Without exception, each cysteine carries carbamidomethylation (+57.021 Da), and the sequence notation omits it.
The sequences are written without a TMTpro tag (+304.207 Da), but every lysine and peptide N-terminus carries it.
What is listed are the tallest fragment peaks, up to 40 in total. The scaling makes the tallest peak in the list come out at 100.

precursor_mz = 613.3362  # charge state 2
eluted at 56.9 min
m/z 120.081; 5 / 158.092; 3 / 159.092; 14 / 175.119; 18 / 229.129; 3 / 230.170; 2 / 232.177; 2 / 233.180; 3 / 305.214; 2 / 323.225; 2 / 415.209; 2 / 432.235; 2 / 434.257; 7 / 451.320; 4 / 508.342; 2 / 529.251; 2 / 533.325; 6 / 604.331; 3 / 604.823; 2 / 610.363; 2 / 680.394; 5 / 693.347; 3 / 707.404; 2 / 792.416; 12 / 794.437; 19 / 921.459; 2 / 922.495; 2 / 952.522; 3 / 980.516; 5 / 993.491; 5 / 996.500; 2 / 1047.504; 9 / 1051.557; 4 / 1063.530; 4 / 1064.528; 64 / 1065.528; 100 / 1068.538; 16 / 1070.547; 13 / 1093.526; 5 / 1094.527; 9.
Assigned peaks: 175.119 [y1 +R], 432.235 [y3 +WA], 693.347 [y5 +FN], 792.416 [y6 +V], 434.257 [b1 +E], 533.325 [b2 +V], 680.394 [b3 +F], 794.437 [b4 +N], 980.516 [b5 +W], 1051.557 [b6 +A], 158.092 [y1-NH3], 229.129 [y2-NH3], 415.209 [y3-NH3], 529.251 [y4-NH3], 952.522 [a5], 604.331 [precursor-H2O^2], 604.823 [precursor-NH3^2], 120.081 [Imm-F], 159.092 [Imm-W], 305.214 [whole tag]
Shortlist:
  EVFNWAR - 99%
Modified residues: only the fixed ones
Explained intensity: 33%
Cleavages seen: 6 of 6
Taxon: Mus musculus
Residues the ladder does not order: none

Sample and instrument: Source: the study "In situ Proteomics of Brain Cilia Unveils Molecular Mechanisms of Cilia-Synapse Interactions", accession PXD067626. Taxonomy: Mus musculus. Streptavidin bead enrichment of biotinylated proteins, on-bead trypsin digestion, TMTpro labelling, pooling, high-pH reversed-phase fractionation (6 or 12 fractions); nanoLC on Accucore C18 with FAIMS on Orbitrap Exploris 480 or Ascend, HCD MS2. Sample conditions: extract: streptavidin-enriched biotinylated proteins; fraction: fraction 9. For digestion, trypsin was used. The method of fragmentation was HCD.